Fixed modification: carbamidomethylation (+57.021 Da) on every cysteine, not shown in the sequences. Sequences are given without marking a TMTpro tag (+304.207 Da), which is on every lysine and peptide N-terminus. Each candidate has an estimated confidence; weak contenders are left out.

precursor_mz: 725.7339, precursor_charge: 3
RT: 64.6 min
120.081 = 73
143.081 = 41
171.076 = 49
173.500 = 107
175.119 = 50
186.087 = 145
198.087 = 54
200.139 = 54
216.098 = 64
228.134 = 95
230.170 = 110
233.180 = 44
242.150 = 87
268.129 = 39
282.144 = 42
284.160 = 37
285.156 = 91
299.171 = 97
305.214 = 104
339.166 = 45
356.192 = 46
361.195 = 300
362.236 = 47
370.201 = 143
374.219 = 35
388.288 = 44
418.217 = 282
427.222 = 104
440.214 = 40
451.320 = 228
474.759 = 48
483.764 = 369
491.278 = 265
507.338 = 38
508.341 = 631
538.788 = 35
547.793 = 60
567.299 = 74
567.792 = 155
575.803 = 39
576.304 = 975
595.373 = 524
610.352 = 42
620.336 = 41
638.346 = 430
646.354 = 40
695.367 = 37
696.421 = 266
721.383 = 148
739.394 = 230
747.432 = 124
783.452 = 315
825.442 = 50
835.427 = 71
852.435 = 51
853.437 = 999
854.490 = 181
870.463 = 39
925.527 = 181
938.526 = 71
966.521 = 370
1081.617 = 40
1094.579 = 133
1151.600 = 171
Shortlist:
1) GEFTNLQGVAASTSGK: 99%
Modified residues: only the fixed ones
Intensity explained: 64%
Backbone bonds with an ion: 15 of 15
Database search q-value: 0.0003
Protein match: Tripartite motif-containing protein 2 (Trim2, D3ZQG6)
Location: 484-499
Peak assignments:
- 853.44: b5+
- 508.34: y2+
- 595.37: y3+
- 638.35: b3+
- 966.52: b6+
- 783.45: y5+
- 696.42: y4+
- 491.28: b2+
- 739.39: b4+
- 451.32: y1+
- 854.49: y6+
- 925.53: y7+
- 1151.60: b8+
- 721.38: b4-H2O+
- 186.09: QG internal
- 1094.58: b7+
- 305.21: whole tag
- 299.17: LQG internal
- 228.13: NL internal
- 285.16: QGV internal
- 242.15: LQ internal
- 120.08: imm. F
- 835.43: b5-H2O+
- 938.53: a6+
- 216.10: TN internal
- 198.09: TN-H2O internal
- 200.14: NL-CO internal
- 825.44: a5+
- 362.24: b1+
- 356.19: NLQ internal
- 610.35: a3+
- 143.08: AA internal
- 620.34: b3-H2O+
- 1081.62: y9+

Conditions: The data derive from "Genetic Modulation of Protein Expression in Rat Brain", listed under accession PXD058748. The sample derives from Rattus norvegicus. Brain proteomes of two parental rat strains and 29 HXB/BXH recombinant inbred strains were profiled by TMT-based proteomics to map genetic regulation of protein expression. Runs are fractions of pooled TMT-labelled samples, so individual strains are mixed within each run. The sample was digested using trypsin. Instrument: Orbitrap Fusion (fragmentation by HCD).